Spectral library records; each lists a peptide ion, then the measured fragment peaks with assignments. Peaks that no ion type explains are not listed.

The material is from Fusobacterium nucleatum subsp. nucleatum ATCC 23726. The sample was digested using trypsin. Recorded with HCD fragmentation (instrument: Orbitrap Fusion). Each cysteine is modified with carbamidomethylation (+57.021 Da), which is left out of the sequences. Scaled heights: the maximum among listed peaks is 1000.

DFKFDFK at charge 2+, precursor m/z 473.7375
101.107:32[immonium K]  120.081:550[immonium F]  129.102:1000[y1-H2O]  130.086:204[y1-NH3]  147.113:352[y1]  235.108:499[a2]  263.103:90[b2]  276.171:140[y2-H2O]  277.155:30[y2-NH3]  294.182:525[y2]
373.189:65[b3-H2O]  374.171:31[b3-NH3]  391.198:155[b3]  409.209:89[y3]  510.272:35[a4]  520.256:59[b4-H2O]  538.266:135[b4]  556.277:205[y4]  653.294:60[b5]  666.363:29[y5-H2O]
684.372:125[y5]
Confidence: almost certain